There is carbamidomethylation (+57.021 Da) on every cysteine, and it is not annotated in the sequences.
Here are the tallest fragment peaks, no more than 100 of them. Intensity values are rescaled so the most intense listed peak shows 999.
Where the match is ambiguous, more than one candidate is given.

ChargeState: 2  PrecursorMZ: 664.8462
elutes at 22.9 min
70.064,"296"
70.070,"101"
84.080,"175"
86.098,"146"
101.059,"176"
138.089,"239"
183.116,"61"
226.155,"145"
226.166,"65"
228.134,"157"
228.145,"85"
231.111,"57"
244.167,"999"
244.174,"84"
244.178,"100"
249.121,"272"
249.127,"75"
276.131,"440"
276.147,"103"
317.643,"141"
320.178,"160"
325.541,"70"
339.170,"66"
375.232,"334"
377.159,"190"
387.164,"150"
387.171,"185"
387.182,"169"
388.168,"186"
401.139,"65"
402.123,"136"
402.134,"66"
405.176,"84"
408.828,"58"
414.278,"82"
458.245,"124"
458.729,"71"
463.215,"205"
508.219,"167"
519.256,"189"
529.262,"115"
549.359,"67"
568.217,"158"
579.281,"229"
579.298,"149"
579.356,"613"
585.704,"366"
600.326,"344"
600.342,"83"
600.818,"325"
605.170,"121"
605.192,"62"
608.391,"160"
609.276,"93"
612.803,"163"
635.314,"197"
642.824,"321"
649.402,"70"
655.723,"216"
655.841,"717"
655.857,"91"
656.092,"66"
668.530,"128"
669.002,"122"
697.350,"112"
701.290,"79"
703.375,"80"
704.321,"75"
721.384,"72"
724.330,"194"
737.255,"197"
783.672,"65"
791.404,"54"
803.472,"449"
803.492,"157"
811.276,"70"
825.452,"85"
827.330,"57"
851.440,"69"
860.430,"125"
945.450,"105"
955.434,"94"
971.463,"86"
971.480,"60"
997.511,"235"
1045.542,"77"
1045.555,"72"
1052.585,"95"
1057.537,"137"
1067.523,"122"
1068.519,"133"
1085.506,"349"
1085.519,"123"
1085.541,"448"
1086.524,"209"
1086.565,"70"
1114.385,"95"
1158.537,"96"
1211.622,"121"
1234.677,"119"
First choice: not identified

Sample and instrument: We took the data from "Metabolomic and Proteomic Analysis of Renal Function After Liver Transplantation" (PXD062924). The sample was obtained from Homo sapiens. The peptides come from proteins digested with trypsin. MS/MS fragmentation: CID.